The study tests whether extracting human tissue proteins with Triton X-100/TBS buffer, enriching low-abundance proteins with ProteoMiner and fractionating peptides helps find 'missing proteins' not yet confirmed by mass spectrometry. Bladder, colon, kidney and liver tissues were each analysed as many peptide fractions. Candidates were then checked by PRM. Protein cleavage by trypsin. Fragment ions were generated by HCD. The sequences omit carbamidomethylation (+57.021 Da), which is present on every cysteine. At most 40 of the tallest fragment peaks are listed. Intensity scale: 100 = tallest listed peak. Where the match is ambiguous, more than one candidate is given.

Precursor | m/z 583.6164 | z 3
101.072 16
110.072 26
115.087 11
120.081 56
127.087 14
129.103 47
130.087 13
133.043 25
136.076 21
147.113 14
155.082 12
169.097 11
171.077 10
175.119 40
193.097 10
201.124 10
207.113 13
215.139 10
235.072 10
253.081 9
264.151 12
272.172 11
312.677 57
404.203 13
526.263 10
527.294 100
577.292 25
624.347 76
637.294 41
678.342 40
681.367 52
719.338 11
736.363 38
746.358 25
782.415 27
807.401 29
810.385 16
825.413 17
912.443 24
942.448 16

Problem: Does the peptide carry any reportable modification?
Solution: Nope.

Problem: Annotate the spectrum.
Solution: y1 175.12; y2 272.17; y5 527.29; y5^2 264.15; y6 624.35; y6^2 312.68; y7 681.37; y8 782.42; y9 942.45; b2 169.10; b7 637.29; b8 736.36; b9 807.40; y4-NH3^2 207.11; b8-NH3 719.34; internal PG-CO 127.09; internal PG 155.08; imm Q 101.07; imm C(cam) 133.04

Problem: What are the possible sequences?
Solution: APGEGPQVACTGPPSAPR
Estimated confidence: very strong, 99%

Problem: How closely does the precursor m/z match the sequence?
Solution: We calculate m/z 583.6177, so the error is -2.2 ppm.

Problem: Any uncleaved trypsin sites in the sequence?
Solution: Zero missed sites.

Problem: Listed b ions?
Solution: b2, b7, b8 and b9.

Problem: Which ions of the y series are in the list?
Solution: y1, y2, y5, y6, y7, y8 and y9.